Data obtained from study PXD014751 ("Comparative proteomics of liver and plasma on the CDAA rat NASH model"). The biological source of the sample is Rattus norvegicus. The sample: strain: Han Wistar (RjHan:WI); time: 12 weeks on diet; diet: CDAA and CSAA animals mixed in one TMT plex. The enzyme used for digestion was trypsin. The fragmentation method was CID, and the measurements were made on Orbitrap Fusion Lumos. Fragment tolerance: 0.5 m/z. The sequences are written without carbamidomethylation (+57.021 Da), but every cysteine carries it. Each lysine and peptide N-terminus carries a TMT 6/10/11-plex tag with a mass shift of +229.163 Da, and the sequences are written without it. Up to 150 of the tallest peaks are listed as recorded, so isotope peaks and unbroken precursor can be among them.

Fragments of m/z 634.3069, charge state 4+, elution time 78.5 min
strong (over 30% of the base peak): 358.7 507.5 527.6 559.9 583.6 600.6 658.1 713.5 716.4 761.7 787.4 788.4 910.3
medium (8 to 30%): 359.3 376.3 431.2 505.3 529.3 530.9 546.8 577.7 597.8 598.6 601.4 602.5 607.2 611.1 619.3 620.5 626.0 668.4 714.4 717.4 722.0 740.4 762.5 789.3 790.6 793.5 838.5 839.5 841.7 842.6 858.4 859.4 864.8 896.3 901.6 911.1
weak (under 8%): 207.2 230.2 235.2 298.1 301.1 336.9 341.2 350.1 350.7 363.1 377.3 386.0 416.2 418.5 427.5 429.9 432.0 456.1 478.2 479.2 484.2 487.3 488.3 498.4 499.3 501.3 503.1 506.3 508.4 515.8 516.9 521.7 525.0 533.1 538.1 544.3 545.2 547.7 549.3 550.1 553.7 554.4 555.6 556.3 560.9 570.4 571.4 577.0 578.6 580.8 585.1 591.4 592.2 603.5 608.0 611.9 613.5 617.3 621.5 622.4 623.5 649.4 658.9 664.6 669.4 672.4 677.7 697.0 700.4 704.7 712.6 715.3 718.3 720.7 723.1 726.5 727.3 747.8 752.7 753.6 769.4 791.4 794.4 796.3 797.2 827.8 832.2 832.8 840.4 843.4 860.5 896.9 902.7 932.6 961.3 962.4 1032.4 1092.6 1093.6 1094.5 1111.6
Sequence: SNLGADAPHQN(deam)GECHPNEK
ID confidence: 0.95
Calculated monoisotopic mass: 2533.2021 Da | Mass error: -1.4 ppm | Intensity explained: 56% | Bond coverage: 16 of 18 | From protein: Heat shock protein 105 kDa (Hsph1, Q66HA8) | Residues: 832-850 | Organism: Rattus norvegicus | Neutral mass: 2533.198 Da
Labelled peaks: y1 +K = 376.3 | y2 +E = 505.3 | y3 +N = 619.3 | y4 +P = 716.4 | y4++ = 358.7 | y6++ +CH = 507.5 | y8++ +GE = 600.6 | y9++ +N(deam) = 658.1 | y10++ +Q = 722.0 | y11++ +H = 790.6 | y11+++ = 527.6 | y12+++ +P = 559.9 | y13+++ +A = 583.6 | y18+++ = 740.4 | b2 +SN = 431.2 | b3 +L = 544.3 | b5 +GA = 672.4 | b6 +D = 787.4 | b7 +A = 858.4 | b9 +PH = 1092.6 | b9++ = 546.8 | b10++ +Q = 611.1 | b11++ +N(deam) = 668.4 | b13++ +GE = 761.7 | b14++ +C = 841.7 | b15++ +H = 910.3 | b15+++ = 607.2 | y1 isotope = 377.3 | b2 isotope = 432.0 | y2 isotope = 506.3 | b3 isotope = 545.2 | y4 isotope = 717.4 | b7 isotope = 859.4 | b9 isotope = 1093.6